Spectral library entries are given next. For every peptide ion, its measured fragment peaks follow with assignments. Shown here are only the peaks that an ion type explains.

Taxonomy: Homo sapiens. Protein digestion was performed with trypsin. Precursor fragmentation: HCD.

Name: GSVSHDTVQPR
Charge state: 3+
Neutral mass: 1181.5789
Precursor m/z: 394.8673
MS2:
84.045  549 [immonium Q-NH3]; 101.072  371 [immonium Q]; 110.072  1000 [immonium H]; 112.088  348 [immonium R-NH3]; 117.066  611 [a2+];
145.061  391 [b2+]; 175.119  734 [y1+]; 226.121  197 [b3-H2O+]; 255.145  189 [y2-NH3+]; 272.172  887 [y2+];
340.125  166 [int SHD]; 400.231  627 [y3+]; 426.721  636 [y7++]; 461.232  183 [y8-H2O++]; 470.237  635 [y8++];
499.302  245 [y4+]; 519.771  166 [y9++]; 600.349  461 [y5+]; 715.375  961 [y6+]
$$$$
Conf.: very strong, 99%